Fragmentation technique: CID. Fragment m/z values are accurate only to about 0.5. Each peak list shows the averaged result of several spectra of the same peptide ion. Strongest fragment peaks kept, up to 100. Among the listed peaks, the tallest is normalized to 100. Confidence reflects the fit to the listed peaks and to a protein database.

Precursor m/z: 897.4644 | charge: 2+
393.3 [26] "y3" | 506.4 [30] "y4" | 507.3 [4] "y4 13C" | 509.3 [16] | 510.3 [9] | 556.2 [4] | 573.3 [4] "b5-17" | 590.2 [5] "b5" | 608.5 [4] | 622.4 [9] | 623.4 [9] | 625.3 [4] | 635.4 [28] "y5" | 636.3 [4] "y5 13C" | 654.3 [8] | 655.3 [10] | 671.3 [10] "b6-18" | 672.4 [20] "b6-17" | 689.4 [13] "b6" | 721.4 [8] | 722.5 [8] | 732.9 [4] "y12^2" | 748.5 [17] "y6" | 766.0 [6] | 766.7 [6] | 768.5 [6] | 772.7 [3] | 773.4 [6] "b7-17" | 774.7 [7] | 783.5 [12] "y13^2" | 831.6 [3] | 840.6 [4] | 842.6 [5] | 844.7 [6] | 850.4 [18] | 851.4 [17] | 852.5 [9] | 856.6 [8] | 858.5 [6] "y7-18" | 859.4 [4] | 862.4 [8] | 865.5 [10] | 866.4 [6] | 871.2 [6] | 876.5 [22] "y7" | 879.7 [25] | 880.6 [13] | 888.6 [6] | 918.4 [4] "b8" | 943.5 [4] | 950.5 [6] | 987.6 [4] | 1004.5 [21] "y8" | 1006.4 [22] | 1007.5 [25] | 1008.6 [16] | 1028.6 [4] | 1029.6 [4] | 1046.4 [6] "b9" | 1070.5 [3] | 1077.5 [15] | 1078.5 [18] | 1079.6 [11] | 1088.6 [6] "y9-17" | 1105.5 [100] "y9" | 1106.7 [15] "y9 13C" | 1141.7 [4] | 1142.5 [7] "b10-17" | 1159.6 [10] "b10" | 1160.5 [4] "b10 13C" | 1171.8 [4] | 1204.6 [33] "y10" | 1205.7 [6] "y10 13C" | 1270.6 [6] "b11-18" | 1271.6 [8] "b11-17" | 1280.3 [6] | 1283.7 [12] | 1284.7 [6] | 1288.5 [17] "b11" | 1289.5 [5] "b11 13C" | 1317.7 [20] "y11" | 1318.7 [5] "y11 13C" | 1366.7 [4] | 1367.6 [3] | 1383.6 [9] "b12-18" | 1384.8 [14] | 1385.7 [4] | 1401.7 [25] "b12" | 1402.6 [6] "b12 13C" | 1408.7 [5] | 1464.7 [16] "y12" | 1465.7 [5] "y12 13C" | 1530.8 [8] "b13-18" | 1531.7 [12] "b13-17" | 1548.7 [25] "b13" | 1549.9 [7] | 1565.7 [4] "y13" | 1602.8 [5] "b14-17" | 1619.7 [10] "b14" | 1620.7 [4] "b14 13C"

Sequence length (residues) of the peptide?
15 residues in total.

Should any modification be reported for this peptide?
Yes. The peptide carries the following: oxidation on M4.

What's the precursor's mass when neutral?
It is 1792.914 Da, since (m/z − 1.00728) × 2 gives that value.

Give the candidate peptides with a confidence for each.
1. NNTM(ox)LVTQQLELFAR (confident)